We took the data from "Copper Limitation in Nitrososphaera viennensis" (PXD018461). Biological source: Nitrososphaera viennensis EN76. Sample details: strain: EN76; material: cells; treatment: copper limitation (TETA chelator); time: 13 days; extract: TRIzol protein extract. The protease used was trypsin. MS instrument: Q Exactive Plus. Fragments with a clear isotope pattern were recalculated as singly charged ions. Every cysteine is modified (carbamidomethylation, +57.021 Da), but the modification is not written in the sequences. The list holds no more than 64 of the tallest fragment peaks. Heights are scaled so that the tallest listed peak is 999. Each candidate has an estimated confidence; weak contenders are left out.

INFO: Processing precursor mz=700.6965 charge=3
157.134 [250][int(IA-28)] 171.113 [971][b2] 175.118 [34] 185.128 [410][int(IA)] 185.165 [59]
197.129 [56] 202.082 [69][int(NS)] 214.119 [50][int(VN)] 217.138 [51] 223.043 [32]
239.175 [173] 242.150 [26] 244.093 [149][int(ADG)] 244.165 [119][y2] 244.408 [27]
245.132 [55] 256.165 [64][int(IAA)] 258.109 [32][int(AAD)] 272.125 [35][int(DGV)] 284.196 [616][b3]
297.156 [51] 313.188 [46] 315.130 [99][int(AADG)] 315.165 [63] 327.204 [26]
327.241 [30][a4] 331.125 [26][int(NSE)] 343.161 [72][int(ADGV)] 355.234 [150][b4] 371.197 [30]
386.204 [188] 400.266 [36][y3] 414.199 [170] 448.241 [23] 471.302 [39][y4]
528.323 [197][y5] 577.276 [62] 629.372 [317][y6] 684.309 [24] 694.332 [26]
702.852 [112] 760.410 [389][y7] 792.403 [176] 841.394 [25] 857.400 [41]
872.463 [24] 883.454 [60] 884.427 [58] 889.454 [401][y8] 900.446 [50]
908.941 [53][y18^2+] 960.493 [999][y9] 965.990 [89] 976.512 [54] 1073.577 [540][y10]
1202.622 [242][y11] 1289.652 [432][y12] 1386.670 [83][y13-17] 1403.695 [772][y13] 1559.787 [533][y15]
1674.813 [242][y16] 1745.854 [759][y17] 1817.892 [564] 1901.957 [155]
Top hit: AVIAADGVNSEIAEMTGARPK [confident, 99%]
Mods: none
Formula: C88H150N26O31S
Calculated mass: 2099.0681 Da
Precursor error: -0.2 ppm
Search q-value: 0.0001
Source protein: Putative FAD-dependent, fixCX-like electron-transfer flavoprotein (fixC, A0A060HIH7)
Protein's organism: Nitrososphaera viennensis